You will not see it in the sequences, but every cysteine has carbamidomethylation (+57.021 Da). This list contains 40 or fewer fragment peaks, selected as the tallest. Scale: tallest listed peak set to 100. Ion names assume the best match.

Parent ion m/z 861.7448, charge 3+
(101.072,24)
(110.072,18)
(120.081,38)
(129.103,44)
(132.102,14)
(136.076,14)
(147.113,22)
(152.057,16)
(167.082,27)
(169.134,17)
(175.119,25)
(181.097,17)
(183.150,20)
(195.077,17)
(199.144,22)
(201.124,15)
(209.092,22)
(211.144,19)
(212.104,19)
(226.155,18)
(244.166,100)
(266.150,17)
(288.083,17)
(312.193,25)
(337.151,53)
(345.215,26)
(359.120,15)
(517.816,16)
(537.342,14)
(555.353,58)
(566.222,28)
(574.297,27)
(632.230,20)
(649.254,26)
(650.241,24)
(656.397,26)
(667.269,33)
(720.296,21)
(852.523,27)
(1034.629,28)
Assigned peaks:
Q immonium	101.072
y1-H2O	129.103
y1	147.113
a2	181.097
int(PL-CO)	183.150
int(VT)	201.124
b2	209.092
int(PL)	211.144
y2-H2O	226.155
y2	244.166
int(GDD)	288.083
int(TPL)	312.193
b3	337.151
y3	345.215
int(AGDD)	359.120
y10-H3PO4++	517.816
y5-H2O	537.342
y5	555.353
b5	566.222
b6-H2O	649.254
b6-NH3	650.241
y6	656.397
b6	667.269
b7-H2O	720.296
y8	852.523
y10-H3PO4	1034.629
Ranking:
#1 [-17.0265]-QPQNDTAEAGDDLIIS[+79.9663]PVTPLTPK	fairly high, 90%
Precursor error: -1.1 ppm
Precursor neutral mass: 2582.213 Da

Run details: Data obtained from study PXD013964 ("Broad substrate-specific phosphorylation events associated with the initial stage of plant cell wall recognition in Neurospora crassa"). Sample origin: Neurospora crassa. The proteins were cleaved with trypsin. Mass spectrometer: Q Exactive.